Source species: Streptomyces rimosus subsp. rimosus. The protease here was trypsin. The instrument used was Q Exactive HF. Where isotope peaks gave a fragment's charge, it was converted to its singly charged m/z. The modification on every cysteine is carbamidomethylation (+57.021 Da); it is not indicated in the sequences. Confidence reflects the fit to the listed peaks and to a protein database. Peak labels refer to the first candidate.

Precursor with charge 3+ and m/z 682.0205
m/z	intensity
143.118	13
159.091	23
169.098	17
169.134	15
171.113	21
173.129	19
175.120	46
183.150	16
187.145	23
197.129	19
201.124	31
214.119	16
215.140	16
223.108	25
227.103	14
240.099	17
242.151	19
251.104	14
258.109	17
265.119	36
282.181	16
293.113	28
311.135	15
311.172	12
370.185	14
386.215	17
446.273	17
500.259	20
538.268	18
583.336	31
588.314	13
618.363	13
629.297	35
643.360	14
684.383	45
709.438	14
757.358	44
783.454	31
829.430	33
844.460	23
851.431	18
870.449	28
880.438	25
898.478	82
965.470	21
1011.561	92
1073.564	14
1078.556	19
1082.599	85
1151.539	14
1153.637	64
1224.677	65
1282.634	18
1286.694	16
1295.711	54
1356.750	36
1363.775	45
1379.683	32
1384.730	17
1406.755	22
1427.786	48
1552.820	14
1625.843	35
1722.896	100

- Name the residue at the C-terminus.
  R (arginine).

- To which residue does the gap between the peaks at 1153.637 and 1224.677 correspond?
  The distance between the peaks is 71.040, which fits the residue mass of alanine (A), 71.037.

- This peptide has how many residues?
  20 amino acid residues.

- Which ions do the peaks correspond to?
  y(1) (175.120); int(AAA) (214.119); b(3) (242.151); b(4)-18 (311.172); y(4) (446.273); y(5) (583.336); y(6) (684.383); y(7) (783.454); y(8) (898.478); y(9) (1011.561); y(10) (1082.599); y(11) (1153.637); y(12) (1224.677); y(13) (1295.711); y(14)-17 (1406.755); y(15) (1552.820)

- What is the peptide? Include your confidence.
  AGLSYEQAAAALDVTHATVR
Conf.: confident, 99%

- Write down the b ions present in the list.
  b3.